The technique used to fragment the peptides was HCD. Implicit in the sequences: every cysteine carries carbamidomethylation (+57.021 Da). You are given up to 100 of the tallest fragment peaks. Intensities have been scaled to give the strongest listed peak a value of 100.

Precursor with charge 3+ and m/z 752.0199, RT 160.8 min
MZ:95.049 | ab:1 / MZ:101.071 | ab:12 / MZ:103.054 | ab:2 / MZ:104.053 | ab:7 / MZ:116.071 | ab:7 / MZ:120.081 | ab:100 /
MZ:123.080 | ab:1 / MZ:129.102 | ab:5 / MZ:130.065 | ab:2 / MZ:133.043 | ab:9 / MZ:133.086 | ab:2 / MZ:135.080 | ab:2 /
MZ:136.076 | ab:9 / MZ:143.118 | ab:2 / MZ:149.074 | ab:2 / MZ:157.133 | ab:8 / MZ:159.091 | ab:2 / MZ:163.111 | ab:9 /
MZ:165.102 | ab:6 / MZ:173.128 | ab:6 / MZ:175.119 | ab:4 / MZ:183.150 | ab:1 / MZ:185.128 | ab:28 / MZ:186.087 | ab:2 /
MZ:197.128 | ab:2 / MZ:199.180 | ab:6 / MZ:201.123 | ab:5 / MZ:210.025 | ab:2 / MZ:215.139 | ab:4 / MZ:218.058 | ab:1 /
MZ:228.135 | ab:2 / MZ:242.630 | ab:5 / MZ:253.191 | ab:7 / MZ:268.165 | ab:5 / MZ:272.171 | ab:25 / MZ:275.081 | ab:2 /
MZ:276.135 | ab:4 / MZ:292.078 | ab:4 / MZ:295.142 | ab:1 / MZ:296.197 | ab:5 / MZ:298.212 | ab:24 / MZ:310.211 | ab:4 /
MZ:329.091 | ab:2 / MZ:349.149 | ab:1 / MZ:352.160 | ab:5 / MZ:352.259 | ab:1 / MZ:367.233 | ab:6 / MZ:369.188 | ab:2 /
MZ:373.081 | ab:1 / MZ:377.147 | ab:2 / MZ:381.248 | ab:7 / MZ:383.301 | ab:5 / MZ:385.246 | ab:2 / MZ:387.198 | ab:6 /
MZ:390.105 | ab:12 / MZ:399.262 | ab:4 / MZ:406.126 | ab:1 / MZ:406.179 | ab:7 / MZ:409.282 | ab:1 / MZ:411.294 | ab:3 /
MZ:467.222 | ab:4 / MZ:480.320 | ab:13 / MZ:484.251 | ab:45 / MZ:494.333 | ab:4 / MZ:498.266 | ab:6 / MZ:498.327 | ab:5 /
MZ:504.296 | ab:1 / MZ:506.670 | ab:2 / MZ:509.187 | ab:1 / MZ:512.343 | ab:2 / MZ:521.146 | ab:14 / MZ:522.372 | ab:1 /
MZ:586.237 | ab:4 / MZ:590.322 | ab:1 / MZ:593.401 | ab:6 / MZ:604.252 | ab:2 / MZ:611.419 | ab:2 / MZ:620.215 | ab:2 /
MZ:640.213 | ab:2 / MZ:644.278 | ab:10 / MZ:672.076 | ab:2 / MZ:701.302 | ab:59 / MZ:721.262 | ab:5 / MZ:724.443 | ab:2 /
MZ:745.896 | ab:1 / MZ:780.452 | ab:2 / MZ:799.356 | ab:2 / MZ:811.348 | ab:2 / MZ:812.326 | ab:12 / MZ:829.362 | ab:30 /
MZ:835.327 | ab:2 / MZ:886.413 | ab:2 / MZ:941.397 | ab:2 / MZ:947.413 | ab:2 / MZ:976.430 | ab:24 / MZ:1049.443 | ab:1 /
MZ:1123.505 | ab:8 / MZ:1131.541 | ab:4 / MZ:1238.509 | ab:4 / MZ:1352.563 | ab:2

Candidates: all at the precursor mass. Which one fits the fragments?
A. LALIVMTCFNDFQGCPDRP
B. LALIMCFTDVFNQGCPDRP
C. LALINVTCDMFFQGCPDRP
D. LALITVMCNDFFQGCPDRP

LALITVMCNDFFQGCPDRP, labeled D. Series b and y, matched ions: 13 for A, 11 for B, 14 for C and 18 for D.

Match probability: 99%
Fragment ions:
  120.08 immonium F
  701.30 y(6)
  484.25 y(4)
  829.36 y(7)
  185.13 b(2)
  272.17 y(2)
  298.21 b(3)
  976.43 y(8)
  521.15 internal MCND
  101.07 immonium Q
  812.33 y(7)-NH3
  390.11 internal CND
  644.28 y(5)
  133.04 immonium C(cam)
  157.13 a(2)
  1123.51 y(9)
  104.05 immonium M
  116.07 y(1)
  406.18 y(7)-H2O++
  593.40 b(6)-H2O
  173.13 internal TV-CO
  387.20 y(3)
  383.30 a(4)
  201.12 internal TV
  242.63 y(4)++
  494.33 b(5)-H2O
  399.26 internal ALIT
  292.08 internal MC
  1238.51 y(10)
  215.14 internal IT
  1131.54 b(10)
  276.14 internal FQ
  467.22 y(4)-NH3
  411.29 b(4)
  512.34 b(5)
  377.15 internal NDF
  369.19 y(3)-H2O
  275.08 internal CN
  611.42 b(6)
  1352.56 y(11)
  811.35 y(7)-H2O
  197.13 internal IT-H2O
  186.09 internal QG
  724.44 b(7)-H2O
  295.14 internal FF
  218.06 internal GC